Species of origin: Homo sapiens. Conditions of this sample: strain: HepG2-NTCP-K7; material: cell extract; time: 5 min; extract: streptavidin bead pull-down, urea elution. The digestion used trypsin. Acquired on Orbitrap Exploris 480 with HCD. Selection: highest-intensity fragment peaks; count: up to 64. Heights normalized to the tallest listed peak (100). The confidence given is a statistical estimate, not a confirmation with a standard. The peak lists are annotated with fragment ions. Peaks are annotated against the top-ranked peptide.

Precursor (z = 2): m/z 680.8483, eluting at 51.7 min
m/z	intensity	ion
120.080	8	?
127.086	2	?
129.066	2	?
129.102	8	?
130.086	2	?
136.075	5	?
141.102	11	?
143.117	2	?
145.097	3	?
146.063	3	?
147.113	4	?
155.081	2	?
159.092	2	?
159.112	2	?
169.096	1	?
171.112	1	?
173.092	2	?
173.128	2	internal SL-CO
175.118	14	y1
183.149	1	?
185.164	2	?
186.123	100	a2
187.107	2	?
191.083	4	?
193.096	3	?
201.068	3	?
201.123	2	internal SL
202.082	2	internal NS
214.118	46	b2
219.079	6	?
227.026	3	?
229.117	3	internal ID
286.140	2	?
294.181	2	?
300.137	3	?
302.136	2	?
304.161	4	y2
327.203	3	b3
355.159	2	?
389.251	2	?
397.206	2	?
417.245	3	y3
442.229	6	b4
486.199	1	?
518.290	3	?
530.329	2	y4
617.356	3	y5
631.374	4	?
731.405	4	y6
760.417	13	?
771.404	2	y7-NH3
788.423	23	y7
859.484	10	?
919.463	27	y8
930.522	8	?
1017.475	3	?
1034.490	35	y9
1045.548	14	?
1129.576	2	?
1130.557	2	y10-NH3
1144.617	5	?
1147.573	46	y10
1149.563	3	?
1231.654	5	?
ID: [Carbamidomethyl]-GVIDMGNSLIER
Confidence in the match: moderate
Not ruled out: none in contention